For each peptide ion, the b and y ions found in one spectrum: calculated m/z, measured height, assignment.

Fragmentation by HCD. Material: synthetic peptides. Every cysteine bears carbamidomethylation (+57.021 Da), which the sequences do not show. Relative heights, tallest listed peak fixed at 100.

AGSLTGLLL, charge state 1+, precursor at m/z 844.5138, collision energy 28
216.098 6 b3+
245.186 14 y2+
329.182 9 b4+
358.270 3 y3+
415.292 3 y4+
430.230 23 b5+
487.251 36 b6+
516.339 16 y5+
600.335 100 b7+
629.423 4 y6+
713.419 53 b8+

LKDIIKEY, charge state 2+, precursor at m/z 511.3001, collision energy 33
182.081 51 y1+
242.186 81 b2+
311.124 7 y2+
357.213 38 b3+
420.763 10 b7++
439.219 100 y3+
454.758 79 y7++
470.297 41 b4+
552.303 34 y4+
583.381 15 b5+
665.387 15 y5+
711.476 5 b6+
780.414 78 y6+
840.519 6 b7+
908.509 16 y7+

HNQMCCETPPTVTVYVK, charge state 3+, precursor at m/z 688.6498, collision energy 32
147.113 17 y1+
246.181 11 y2+
252.109 16 b2+
256.108 5 b4++
336.123 6 b5++
380.168 28 b3+
409.245 11 y3+
416.138 1 b6++
453.768 22 y8++
502.295 100 y9++
508.313 4 y4+
511.208 35 b4+
531.184 8 b8++
609.361 11 y5+
671.239 36 b5+
708.429 8 y6+
809.477 10 y7+
831.269 15 b6+
906.529 43 y8+
960.312 24 b7+
1003.582 64 y9+
1061.360 19 b8+
1104.630 6 y10+

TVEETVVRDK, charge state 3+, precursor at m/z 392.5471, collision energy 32
147.113 45 y1+
201.123 35 b2+
262.140 25 y2+
308.692 8 y5++
359.216 11 y6++
418.241 33 y3+
423.738 4 y7++
517.309 100 y4+
616.378 38 y5+
717.425 75 y6+
846.468 23 y7+
975.511 7 y8+

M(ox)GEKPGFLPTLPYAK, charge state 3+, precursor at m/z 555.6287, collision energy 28
147.113 3 y1+
205.064 4 b2+
218.150 3 y2+
334.107 5 b3+
381.213 1 y3+
382.176 17 b7++
395.229 98 y7++
438.718 11 b8++
451.771 4 y8++
462.202 2 b4+
478.266 38 y4+
487.244 1 b9++
537.768 1 b10++
591.350 12 y5+
616.276 2 b6+
692.398 17 y6+
759.422 3 y14++
763.344 44 b7+
789.451 100 y7+
876.428 19 b8+
902.535 2 y8+

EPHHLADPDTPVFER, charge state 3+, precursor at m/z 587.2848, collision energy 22
175.119 1 y1+
324.179 86 y5++
343.174 2 b6++
374.703 23 y6++
400.688 8 b7++
449.214 5 b8++
451.230 12 y3+
480.743 58 y8++
506.728 10 b9++
538.256 11 y9++
550.298 14 y4+
557.252 33 b10++
647.351 100 y5+
655.312 2 b12++
685.342 5 b6+
748.399 20 y6+
767.376 2 y13++
800.369 18 b7+
863.426 7 y7+
960.479 22 y8+
1012.448 5 b9+
1075.505 2 y9+
1113.496 10 b10+

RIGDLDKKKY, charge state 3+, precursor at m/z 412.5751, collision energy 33
182.081 25 y1+
270.192 4 b2+
283.687 8 y4++
310.176 16 y2+
327.214 8 b3+
341.200 3 y5++
397.742 11 y6++
438.271 12 y3+
442.241 100 b4+
455.256 2 y7++
463.775 7 b8++
527.822 7 b9++
555.325 11 b5+
566.366 7 y4+
670.352 38 b6+
681.393 9 y5+
798.447 16 b7+
926.542 4 b8+

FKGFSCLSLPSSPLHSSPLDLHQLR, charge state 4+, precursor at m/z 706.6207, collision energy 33
175.119 15 y1+
276.171 12 b2+
277.164 17 y4++
288.203 7 y2+
333.192 4 b3+
333.706 17 y5++
364.165 4 b6++
416.262 24 y3+
434.902 7 y11+++
464.223 9 b8++
480.261 4 b4+
496.288 11 y8++
504.948 4 y13+++
533.958 4 y14+++
539.804 3 y9++
553.320 20 y4+
567.293 4 b5+
583.320 10 y10++
595.320 22 y16+++
651.849 33 y11++
656.324 2 b12++
666.405 34 y5+
708.391 7 y12++
727.323 16 b6+
756.918 33 y13++
781.432 17 y6+
800.434 16 y14++
840.407 11 b7+
843.950 10 y15++
873.438 2 b16++
892.476 100 y16++
927.439 22 b8+
949.018 4 y17++
991.568 37 y8+
1040.523 16 b9+
1078.600 23 y9+
1165.632 39 y10+
1172.608 2 y21++
1302.691 18 y11+
1512.828 5 y13+

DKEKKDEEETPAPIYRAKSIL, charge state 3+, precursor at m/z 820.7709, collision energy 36
132.102 7 y1+
244.129 34 b2+
245.186 9 y2+
332.218 1 y3+
373.172 31 b3+
437.219 2 b7++
460.313 3 y4+
501.267 15 b4+
501.741 6 b8++
530.829 58 y9++
566.262 12 b9++
566.348 6 y10++
614.874 13 y11++
616.786 28 b10++
629.362 8 b5+
665.312 10 b11++
687.451 4 y6+
700.831 11 b12++
744.389 5 b6+
850.515 20 y7+
873.431 5 b7+
963.599 12 y8+
980.523 2 y17++
1002.474 5 b8+
1060.651 100 y9+
1065.047 2 b18++
1228.741 40 y11+
1232.564 10 b10+
1329.789 4 y12+
1400.654 3 b12+